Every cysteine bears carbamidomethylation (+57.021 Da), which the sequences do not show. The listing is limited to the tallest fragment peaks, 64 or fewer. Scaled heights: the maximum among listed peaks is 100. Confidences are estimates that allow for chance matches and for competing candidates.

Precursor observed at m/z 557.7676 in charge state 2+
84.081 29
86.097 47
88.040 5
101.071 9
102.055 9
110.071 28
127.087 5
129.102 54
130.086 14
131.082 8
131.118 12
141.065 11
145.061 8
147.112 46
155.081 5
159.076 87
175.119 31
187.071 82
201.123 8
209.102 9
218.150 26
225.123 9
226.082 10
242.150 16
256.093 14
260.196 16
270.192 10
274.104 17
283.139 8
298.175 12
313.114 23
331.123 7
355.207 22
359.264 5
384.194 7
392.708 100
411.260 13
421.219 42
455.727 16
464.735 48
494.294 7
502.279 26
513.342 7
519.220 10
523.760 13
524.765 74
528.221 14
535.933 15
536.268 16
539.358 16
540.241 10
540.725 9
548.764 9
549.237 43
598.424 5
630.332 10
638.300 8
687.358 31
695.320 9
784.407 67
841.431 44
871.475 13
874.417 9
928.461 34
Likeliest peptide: DASGPGQFHAK
Conf.: 99%
Other candidates: none close
Calculated monoisotopic mass: 1113.5203 Da
Mass error: +0.3 ppm
Share of listed intensity explained: 66%
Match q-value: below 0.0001
Protein: Uncharacterized protein (A0A7M7GCZ7)
Precursor neutral mass: 1113.521 Da
Stretches of unproven order: D1-A2
Fragment annotation: 84.081 [K-NH3 immonium]; 88.040 [a1]; 101.071 [Q immonium]; 110.071 [H immonium]; 127.087 [int. GP-CO]; 129.102 [y1-H2O]; 130.086 [y1-NH3]; 145.061 [int. SG]; 147.112 [y1]; 155.081 [int. GP]; 159.076 [a2]; 187.071 [b2]; 201.123 [y2-NH3]; 209.102 [int. HA]; 218.150 [y2]; 256.093 [b3-H2O]; 274.104 [b3]; 283.139 [int. PGQ]; 313.114 [b4-H2O]; 331.123 [b4]; 355.207 [y3]; 384.194 [y7-NH3++]; 392.708 [y7++]; 421.219 [y8++]; 455.727 [y9-H2O++]; 464.735 [y9++]; 502.279 [y4]; 548.764 [prec-H2O++]; 630.332 [y5]; 638.300 [int. PGQFHA]; 687.358 [y6]; 784.407 [y7]; 841.431 [y8]; 928.461 [y9]

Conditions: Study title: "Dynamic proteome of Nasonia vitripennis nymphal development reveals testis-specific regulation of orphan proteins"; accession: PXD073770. Species: Nasonia vitripennis. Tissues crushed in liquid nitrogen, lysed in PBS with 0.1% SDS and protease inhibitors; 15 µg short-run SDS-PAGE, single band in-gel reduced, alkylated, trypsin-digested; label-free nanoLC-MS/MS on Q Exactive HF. Enzyme used for proteolysis: trypsin. The instrument in this experiment was Q Exactive HF.